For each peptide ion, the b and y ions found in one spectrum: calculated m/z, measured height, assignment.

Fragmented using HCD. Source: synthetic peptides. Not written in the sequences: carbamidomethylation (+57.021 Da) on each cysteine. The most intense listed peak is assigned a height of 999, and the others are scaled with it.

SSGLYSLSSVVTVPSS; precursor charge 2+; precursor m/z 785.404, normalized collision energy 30
193.082	60	y2
232.093	20	b3
290.135	999	y3
345.177	30	b4
389.203	40	y4
508.240	30	b5
589.319	20	y6
595.272	20	b6
708.356	40	b7
795.388	20	b8
882.420	10	b9
981.489	30	b10
1062.568	20	y11

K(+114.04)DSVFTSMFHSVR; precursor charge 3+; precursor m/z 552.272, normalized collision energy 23
175.119	100	y1
249.643	220	y4(2+)
274.187	40	y2
323.177	190	y5(2+)
358.172	250	b2
361.219	210	y3
388.697	100	y6(2+)
432.213	180	y7(2+)
445.204	50	b3
482.737	200	y8(2+)
498.278	390	y4
544.273	220	b4
556.271	410	y9(2+)
605.805	180	y10(2+)
645.347	430	y5
647.798	190	b10(2+)
649.322	999	y11(2+)
691.314	160	b11(2+)
706.835	420	y12(2+)
776.387	140	y6
792.389	50	b6
863.419	140	y7
879.421	170	b7
964.467	100	y8
1010.461	150	b8
1157.530	50	b9

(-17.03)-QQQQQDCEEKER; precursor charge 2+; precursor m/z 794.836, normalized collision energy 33
175.119	450	y1
240.098	929	b2
304.162	380	y2
368.156	959	b3
425.690	70	y6(2+)
432.257	490	y3
496.215	300	b4
547.233	80	y8(2+)
561.299	340	y4
611.262	100	y9(2+)
624.274	110	b5
675.291	90	y10(2+)
690.342	250	y5
739.301	80	b6
850.372	769	y6
965.399	999	y7
1093.458	889	y8
1221.516	390	y9
1349.575	40	y10

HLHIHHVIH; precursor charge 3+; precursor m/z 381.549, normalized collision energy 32
156.077	999	y1
251.150	400	b2
253.148	90	y4(2+)
269.161	190	y2
321.677	70	y5(2+)
368.229	80	y3
378.219	30	y6(2+)
388.209	270	b3
501.293	70	b4
505.288	80	y4
638.352	140	b5
642.347	40	y5

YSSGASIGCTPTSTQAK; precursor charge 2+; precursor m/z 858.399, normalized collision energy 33
147.113	30	y1
218.150	50	y2
251.103	70	b2
346.208	50	y3
395.156	20	b4
447.256	100	y4
466.193	60	b5
497.237	20	y9(2+)
534.288	110	y5
553.225	40	b6
635.336	30	y6
666.309	20	b7
732.389	559	y7
833.436	200	y8
993.467	160	y9
1050.488	999	y10
1163.573	220	y11
1250.604	270	y12
1321.642	40	y13
1378.663	50	y14
1465.695	30	y15

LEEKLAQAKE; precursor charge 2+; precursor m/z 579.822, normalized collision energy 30
148.060	200	y1
243.134	999	b2
276.155	470	y2
347.193	160	y3
372.177	280	b3
458.759	649	y8(2+)
475.251	150	y4
500.271	230	b4
506.295	180	b9(2+)
523.280	180	y9(2+)
546.288	270	y5
613.356	300	b5
659.372	380	y6
684.393	270	b6
787.467	300	y7
812.451	170	b7
883.488	500	b8
916.510	559	y8
1045.552	210	y9

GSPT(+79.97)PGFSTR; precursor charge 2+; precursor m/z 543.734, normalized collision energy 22
145.061	20	b2
363.199	20	y3
423.128	30	b4
471.708	999	y8(2+)
515.224	30	y9(2+)
664.341	170	y6
845.355	10	y7
942.408	40	y8

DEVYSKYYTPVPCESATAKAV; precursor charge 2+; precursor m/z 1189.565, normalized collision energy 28
245.077	220	b2
317.218	210	y3
344.145	490	b3
388.255	110	y4
489.303	80	y5
507.209	180	b4
560.340	60	y6
594.241	200	b5
647.372	90	y7
722.336	110	b6
776.415	40	y8
885.399	390	b7
892.948	140	y16(2+)
936.445	180	y9
1017.996	130	y18(2+)
1031.459	30	b18(2+)
1033.498	999	y10
1048.462	280	b8
1067.530	100	y19(2+)
1095.507	20	b19(2+)
1131.025	270	b20(2+)
1132.051	60	y20(2+)
1149.510	290	b9
1229.620	539	y12
1330.667	220	y13
1345.631	270	b11
1493.730	100	y14